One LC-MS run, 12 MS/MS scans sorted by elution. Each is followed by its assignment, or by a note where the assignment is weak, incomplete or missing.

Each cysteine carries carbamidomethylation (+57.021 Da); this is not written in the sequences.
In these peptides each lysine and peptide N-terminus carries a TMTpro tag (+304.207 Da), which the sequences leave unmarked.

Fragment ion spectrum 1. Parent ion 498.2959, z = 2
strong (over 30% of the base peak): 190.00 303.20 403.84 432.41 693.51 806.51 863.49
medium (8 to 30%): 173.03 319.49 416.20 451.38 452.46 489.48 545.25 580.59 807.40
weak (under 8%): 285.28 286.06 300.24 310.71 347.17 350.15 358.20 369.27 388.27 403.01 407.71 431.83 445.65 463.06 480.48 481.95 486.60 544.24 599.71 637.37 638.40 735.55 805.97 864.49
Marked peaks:
y2+: 190.00
y3+: 303.20
y4+: 416.20
y6+: 544.24
b3+: 580.59
b4+: 693.51
b5+: 806.51
b6+: 863.49
y2-NH3+: 173.03
y3-H2O+: 285.28
y3-NH3+: 286.06
precursor-H2O++: 489.48
b5+ isotope: 807.40
b6+ isotope: 864.49
First choice: FGAILGN
Conf.: 99%
Calculated mass: 994.5772 Da
Protein match: Synaptic vesicle glycoprotein 2B (Sv2b, Q8BG39)
Position in protein: 636-642
Order not fixed by the main ion series: G2-A3

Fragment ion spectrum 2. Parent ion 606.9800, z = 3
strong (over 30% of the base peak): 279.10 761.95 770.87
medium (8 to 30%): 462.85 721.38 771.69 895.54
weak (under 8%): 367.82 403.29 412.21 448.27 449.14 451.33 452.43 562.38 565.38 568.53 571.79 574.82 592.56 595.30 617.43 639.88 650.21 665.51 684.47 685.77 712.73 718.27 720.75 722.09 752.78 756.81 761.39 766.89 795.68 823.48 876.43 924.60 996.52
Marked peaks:
y2+: 279.10
y7+: 895.54
y8+: 996.52
b3+: 665.51
b5+: 823.48
b6+: 924.60
b6++: 462.85
b10++: 721.38
b11++: 770.87
b11-H2O++: 761.95
First choice: FNVSATPEQYVPY
Conf.: 99%
Calculated mass: 1817.9161 Da
Protein match: NADH dehydrogenase [ubiquinone] 1 alpha subcomplex subunit 12 (Ndufa12, Q7TMF3)
Position in protein: 115-127
Order not fixed by the main ion series: F1-V3, S4-A5, P7-Y10, P12-Y13

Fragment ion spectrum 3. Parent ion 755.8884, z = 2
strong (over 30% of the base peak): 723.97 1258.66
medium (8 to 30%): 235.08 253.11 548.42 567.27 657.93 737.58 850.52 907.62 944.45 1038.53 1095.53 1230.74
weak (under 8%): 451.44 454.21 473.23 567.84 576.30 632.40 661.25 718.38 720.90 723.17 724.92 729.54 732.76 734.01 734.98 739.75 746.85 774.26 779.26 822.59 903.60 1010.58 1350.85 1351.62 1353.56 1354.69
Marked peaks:
y2+: 253.11
y4+: 473.23
y6+: 661.25
y7+: 774.26
y9+: 944.45
b2+: 567.27
b4+: 737.58
b5+: 850.52
b6+: 907.62
b7+: 1038.53
b8+: 1095.53
b9+: 1258.66
y2-H2O+: 235.08
a7+: 1010.58
precursor-H2O++: 746.85
First choice: FDGILGMGYPH
Conf.: 99%
Calculated mass: 1509.7611 Da
Order not fixed by the main ion series: F1-D2, G3-I4, P10-H11

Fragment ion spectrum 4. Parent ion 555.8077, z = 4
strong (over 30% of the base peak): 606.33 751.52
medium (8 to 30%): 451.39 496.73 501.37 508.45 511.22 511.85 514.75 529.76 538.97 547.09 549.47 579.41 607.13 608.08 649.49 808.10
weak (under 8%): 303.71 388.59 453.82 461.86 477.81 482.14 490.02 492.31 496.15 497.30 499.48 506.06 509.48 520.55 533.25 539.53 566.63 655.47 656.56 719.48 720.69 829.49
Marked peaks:
y4+: 492.31
y5+: 549.47
y6+: 606.33
y6++: 303.71
y7+: 719.48
b9++: 649.49
b11++: 751.52
b12++: 808.10
y6+ isotope: 607.13
First choice: LFSPLHALNFGIGGDTTR
Conf.: 85%
Calculated mass: 2219.2023 Da
Protein match: Platelet-activating factor acetylhydrolase IB subunit alpha2 (Pafah1b2, Q61206)
Position in protein: 62-79
Order not fixed by the main ion series: L1-N9, F10-G11, D15-R18

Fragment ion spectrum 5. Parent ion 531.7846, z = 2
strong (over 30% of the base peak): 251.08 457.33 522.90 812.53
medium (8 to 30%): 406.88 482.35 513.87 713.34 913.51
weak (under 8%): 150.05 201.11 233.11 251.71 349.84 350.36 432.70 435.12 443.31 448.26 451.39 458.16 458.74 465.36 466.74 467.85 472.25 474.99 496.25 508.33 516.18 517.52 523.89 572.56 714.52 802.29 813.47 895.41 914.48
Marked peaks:
y1+: 150.05
y2+: 251.08
y3+: 350.36
b4+: 713.34
b5+: 812.53
b6+: 913.51
precursor-H2O++: 522.90
b4+ isotope: 714.52
b5+ isotope: 813.47
b6+ isotope: 914.48
First choice: GFGFVTM
Conf.: 90%
Calculated mass: 1061.5540 Da
Order not fixed by the main ion series: G1-F4

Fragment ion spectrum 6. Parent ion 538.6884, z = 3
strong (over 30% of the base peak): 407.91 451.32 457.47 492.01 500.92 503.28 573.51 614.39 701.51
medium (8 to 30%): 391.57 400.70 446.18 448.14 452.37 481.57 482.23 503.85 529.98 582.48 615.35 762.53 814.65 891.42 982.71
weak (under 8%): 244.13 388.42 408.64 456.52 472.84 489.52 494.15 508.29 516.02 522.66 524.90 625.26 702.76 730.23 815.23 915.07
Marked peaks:
y1+: 451.32
y2+: 614.39
y4++: 400.70
b5+: 814.65
b5++: 407.91
b7++: 500.92
b8++: 582.48
b7-H2O+: 982.71
b7-H2O++: 492.01
b8-H2O++: 573.51
a2+: 503.28
y5++ or b6++: 457.47
y3+ or b4+: 701.51
y1+ isotope: 452.37
First choice: ILGIIVSYK
Conf.: 85%
Alternatives: LLGILVSYK (confidence 15%)
I/L variants: identical fragment masses.
Calculated mass: 1613.0413 Da
Order not fixed by the main ion series: I1-I5, V6-S7

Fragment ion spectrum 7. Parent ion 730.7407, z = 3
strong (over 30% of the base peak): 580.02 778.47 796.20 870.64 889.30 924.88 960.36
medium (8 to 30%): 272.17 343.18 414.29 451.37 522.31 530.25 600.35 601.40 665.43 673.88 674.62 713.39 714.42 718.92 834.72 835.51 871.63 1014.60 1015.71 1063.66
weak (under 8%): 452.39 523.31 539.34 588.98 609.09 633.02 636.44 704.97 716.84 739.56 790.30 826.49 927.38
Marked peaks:
y2+: 272.17
y3+: 343.18
y4+: 414.29
y5+: 600.35
y6+: 713.39
y7+: 826.49
y9+: 1014.60
y12++: 665.43
b8++: 539.34
b9++: 588.98
b12++: 739.56
b13++: 796.20
b14++: 889.30
b15++: 924.88
b16++: 960.36
b9-H2O++: 580.02
b11-H2O++: 673.88
y5+ isotope: 601.40
y6+ isotope: 714.42
First choice: LDSGLAESVSTLIWAAPR
Conf.: 90%
Calculated mass: 2189.2017 Da
Protein match: IST1 homolog (Ist1, Q9CX00)
Position in protein: 92-109
Order not fixed by the main ion series: L1-A6, E7-S8, S10-T11, P17-R18

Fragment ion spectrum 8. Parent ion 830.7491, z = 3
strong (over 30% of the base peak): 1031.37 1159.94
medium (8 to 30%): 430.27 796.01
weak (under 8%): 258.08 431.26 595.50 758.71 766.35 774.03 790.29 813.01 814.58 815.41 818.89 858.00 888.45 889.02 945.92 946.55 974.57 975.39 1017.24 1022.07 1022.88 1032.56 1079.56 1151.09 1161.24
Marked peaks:
y4+: 430.27
b11++: 815.41
b12++: 888.45
b14++: 974.57
b15++: 1031.37
b17++: 1159.94
y4+ isotope: 431.26
First choice: VELLHNIDQDFFDGLPCPG
Conf.: 90%
Calculated mass: 2489.2222 Da
Protein match: Arylsulfatase B (Arsb, P50429)
Position in protein: 390-408
Order not fixed by the main ion series: V1-F11, D13-G14, P16-C17, P18-G19

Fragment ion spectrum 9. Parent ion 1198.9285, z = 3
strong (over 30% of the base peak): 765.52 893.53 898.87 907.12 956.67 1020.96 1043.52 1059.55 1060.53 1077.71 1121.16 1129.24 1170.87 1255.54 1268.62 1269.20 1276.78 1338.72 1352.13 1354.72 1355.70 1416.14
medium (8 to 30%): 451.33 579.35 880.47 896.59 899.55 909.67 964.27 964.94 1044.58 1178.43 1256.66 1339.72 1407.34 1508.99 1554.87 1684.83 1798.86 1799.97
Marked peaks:
y1+: 451.33
y2+: 579.35
y3+: 765.52
y5+: 893.53
y12++: 898.87
y13++: 956.67
y14++: 1020.96
y15++: 1077.71
y16++: 1121.16
y17++: 1170.87
y19++: 1276.78
b5+: 880.47
b6+: 1043.52
b8+: 1255.54
b9+: 1354.72
b11+: 1554.87
b13+: 1798.86
b20++: 1352.13
b22++: 1416.14
b23++: 1508.99
b6+ isotope: 1044.58
b8+ isotope: 1256.66
b9+ isotope: 1355.70
b13+ isotope: 1799.97
First choice: SFVQNYP[Oxidation]VVSIEDPFDQDDWGAWQK
Conf.: 60%

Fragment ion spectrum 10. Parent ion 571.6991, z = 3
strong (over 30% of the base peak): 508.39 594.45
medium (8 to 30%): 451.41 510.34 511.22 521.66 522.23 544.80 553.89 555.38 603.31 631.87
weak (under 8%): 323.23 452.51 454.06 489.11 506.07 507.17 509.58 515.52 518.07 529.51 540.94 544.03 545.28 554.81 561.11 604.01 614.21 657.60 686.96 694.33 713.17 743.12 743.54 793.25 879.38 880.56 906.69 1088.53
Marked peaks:
y1+: 451.41
y2+: 508.39
y4+: 694.33
b5+: 906.69
b6++: 510.34
b7++: 553.89
b8++: 603.31
b9++: 631.87
b7-H2O++: 544.80
b8-H2O++: 594.45
y1+ isotope: 452.51
y2+ isotope: 509.58
First choice: IIFDLLSVGK
Conf.: 99%
Calculated mass: 1712.0733 Da
Protein match: FRY like transcription coactivator (Fryl, F8VQ05)
Position in protein: 426-435
Order not fixed by the main ion series: I1-L5

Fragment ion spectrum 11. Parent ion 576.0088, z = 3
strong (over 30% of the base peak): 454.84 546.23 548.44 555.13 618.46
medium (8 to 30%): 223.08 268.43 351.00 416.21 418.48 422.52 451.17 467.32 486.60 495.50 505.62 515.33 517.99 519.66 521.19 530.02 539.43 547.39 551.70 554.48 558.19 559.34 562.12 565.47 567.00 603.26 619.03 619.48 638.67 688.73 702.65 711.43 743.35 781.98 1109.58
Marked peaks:
y2+: 223.08
y3+: 351.00
y5+: 521.19
y6+: 618.46
b5++: 454.84
b6++: 505.62
b7++: 555.13
b8++: 603.26
b10++: 688.73
b7-H2O++: 546.23
First choice: TLLLYTVPAVQGF
Conf.: 80%

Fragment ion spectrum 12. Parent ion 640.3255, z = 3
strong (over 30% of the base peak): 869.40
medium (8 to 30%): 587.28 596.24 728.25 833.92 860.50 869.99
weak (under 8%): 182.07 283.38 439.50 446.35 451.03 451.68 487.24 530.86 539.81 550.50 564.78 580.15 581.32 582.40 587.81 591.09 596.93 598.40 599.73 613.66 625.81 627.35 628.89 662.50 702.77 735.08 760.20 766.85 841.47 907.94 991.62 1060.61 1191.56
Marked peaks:
y1+: 182.07
y6+: 728.25
y7+: 841.47
b3+: 662.50
b6+: 991.62
b7++: 539.81
b8+: 1191.56
b8++: 596.24
b10++: 702.77
b12++: 833.92
b13++: 869.40
b7-H2O+: 1060.61
b7-H2O++: 530.86
b8-H2O++: 587.28
b13-H2O++: 860.50
First choice: LEDLSESIVNDFAY
Conf.: 90%
Calculated mass: 1917.9532 Da
Protein match: Transmembrane emp24 domain-containing protein 10 (Tmed10, Q9D1D4)
Position in protein: 154-167
Order not fixed by the main ion series: L1-D3, L4-E6, V9-N10, D11-F12

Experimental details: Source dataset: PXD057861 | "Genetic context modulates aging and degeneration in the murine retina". Sample source (organism): Mus musculus. Recorded for this sample: material: retina; mixed conditions: nine mouse strains at 4, 12 and 18 months, both sexes, plus pooled carrier channel. The peptides result from digestion with trypsin. Run on Orbitrap Eclipse, fragmented with CID. The fragment scans are low resolution (about ±0.5 m/z).